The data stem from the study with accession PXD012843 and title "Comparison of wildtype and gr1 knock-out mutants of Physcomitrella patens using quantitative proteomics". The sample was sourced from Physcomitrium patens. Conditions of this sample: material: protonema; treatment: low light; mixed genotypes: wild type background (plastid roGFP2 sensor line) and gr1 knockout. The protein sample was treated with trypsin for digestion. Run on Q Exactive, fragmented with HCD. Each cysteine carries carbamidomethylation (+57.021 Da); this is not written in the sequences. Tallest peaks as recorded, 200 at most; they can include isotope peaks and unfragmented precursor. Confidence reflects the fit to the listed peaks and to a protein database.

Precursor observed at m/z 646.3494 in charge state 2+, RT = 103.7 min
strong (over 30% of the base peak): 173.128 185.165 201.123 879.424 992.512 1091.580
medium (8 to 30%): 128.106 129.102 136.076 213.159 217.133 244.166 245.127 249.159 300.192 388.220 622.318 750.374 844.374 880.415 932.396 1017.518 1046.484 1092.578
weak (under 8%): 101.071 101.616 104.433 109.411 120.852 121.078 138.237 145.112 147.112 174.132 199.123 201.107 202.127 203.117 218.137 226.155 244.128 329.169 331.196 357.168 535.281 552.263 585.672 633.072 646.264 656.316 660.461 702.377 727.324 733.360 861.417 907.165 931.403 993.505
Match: TVVIEQSFGSPK
Match confidence: 99%
PTMs: none | Chemical formula: C58H94N14O19 | Calculated mass: 1290.6820 Da | Precursor error: +1.8 ppm | Matched intensity: 68% | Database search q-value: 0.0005 | Source protein: Uncharacterized protein (LOC112277874, A9T1C2) | Location: 67-78 | Taxon: Physcomitrium patens | Residues the ladder does not order: T1-V2
Assigned peaks:
147.112 y1
244.166 y2
331.196 y3
388.220 y4
535.281 y5
622.318 y6
750.374 y7
879.424 y8
992.512 y9
1091.580 y10
201.123 b2
300.192 b3
129.102 y1-H2O
226.155 y2-H2O
733.360 y7-NH3
861.417 y8-H2O
173.128 a2
185.165 int(VI-CO)
213.159 int(VI)
101.071 Imm-Q
174.132 a2 isotope
202.127 b2 isotope
1092.578 y10 isotope